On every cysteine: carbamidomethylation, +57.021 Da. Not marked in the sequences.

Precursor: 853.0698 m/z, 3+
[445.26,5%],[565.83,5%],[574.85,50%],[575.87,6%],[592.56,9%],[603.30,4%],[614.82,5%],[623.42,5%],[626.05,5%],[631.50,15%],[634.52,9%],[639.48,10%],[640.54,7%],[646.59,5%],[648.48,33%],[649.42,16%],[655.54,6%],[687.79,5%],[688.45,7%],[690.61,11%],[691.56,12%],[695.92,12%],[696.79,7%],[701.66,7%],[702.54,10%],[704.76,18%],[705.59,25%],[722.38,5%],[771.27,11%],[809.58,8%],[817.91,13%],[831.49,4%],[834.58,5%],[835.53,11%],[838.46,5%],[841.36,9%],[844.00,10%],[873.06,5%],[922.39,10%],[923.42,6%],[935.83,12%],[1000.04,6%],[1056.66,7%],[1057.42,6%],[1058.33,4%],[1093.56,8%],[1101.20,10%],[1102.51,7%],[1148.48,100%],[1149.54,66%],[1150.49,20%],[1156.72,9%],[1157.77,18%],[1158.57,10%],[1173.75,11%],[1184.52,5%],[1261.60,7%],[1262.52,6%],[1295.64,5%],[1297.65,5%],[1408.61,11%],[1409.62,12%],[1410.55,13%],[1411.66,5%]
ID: no confident match

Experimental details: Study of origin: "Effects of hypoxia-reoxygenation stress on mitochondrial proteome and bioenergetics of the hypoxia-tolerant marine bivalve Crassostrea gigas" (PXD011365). Sample organism: Magallana gigas. Recorded for this sample: material: gill mitochondria; extract: phosphoprotein-enriched mitochondrial proteins. Enzyme: trypsin. Expect fragment mass errors of up to 0.5 m/z.